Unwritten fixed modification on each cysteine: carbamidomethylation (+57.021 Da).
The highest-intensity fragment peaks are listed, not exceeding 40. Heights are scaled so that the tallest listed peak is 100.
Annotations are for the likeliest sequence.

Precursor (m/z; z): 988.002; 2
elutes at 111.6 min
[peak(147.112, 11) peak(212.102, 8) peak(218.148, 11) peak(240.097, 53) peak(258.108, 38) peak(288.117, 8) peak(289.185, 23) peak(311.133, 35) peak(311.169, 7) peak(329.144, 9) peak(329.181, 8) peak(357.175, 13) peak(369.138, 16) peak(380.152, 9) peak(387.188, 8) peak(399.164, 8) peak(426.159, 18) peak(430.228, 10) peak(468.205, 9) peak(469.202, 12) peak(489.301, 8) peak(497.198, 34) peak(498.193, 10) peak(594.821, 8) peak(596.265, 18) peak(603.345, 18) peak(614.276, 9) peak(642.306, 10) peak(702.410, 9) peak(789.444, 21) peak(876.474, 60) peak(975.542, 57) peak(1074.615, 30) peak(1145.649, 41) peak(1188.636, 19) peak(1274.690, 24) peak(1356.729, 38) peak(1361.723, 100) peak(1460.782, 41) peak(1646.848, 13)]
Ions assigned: 1361.723 = y14, 876.474 = y9, 975.542 = y10, 240.097 = b2-H2O, 1145.649 = y12, 1460.782 = y15, 258.108 = b2, 311.133 = b3-H2O, 497.198 = b5-H2O, 1074.615 = y11, 1274.690 = y13, 289.185 = y3, 789.444 = y8, 426.159 = b4-H2O, 603.345 = y6, 596.265 = b6-H2O, 1646.848 = y17, 357.175 = internal AN[+0.9840]AV, 147.112 = y1, 218.148 = y2, 614.276 = b6, 702.410 = y7, 329.144 = b3, 489.301 = y5, 387.188 = internal AVSE, 288.117 = internal SEA
Sequence: EQAN[+0.9840]AVSEAVVSSVNTVAAK
Confidence: 99%
Other candidates: none found
Modifications: deamidation on N4; Molecular formula: C82H139N23O33; Theoretical neutral mass: 1973.9906 Da; Order not shown by the fragments: E1-Q2, N4-A5, T16-V17

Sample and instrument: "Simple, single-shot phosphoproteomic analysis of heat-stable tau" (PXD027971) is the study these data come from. Organisms in this study: Macaca mulatta and Rattus norvegicus. Sample conditions: material: dorsolateral prefrontal cortex; time: 15.5 years of age; age group: young; extract: heat-stable fraction, total lysate (unenriched). The peptides result from digestion with trypsin. The instrument was Q Exactive.